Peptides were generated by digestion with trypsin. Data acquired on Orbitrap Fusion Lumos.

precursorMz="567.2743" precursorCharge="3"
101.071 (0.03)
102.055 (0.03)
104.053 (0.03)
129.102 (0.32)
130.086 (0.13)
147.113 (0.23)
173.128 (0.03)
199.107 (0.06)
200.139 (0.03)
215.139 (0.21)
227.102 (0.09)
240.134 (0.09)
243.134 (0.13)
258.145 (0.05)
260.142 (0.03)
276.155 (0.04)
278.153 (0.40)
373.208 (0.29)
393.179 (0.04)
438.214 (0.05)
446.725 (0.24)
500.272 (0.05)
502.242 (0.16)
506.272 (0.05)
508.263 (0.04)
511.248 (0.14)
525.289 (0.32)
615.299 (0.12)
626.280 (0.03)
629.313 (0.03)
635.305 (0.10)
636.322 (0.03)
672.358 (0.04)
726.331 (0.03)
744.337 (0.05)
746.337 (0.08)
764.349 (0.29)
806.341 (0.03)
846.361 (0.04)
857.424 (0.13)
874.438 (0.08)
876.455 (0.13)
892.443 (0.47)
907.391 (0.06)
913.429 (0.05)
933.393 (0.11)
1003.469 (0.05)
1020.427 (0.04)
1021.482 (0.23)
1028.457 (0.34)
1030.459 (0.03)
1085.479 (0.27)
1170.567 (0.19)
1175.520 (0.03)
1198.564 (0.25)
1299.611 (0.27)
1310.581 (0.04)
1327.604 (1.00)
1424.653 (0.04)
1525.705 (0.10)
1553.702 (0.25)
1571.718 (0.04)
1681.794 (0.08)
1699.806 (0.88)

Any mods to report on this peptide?
The answer is no.

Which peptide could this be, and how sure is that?
RRPDQMEDGLEPEK, 99%

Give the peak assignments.
y1 (147.113), y2 (276.155), y3 (373.208), y6 (672.358), y10 (1175.520), b4 (525.289), b7 (913.429), b8 (1028.457), b9 (1085.479), b10 (1198.564), b11 (1327.604), b12 (1424.653), b13 (1553.702), y1-H2O (129.102), y1-NH3 (130.086), y2-H2O (258.145), y13-H2O (1525.705), b4-NH3 (508.263), b5-NH3 (636.322), b11-NH3 (1310.581), a10 (1170.567), a11 (1299.611), p (1699.806), internal EP-CO (199.107), internal LE-CO (215.139), internal EP (227.102), internal LE (243.134), Q immonium (101.071), E immonium (102.055), M immonium (104.053)

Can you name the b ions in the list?
b4, b7, b8, b9, b10, b11, b12 and b13.

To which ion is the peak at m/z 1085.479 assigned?
m/z 1085.479 is labelled b9, which refers to the first 9 residues (RRPDQMEDG), charge 1+.

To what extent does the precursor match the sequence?
Using the theoretical m/z of 567.2738, one obtains an error of +0.9 ppm.

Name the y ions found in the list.
y1, y2, y3, y6 and y10.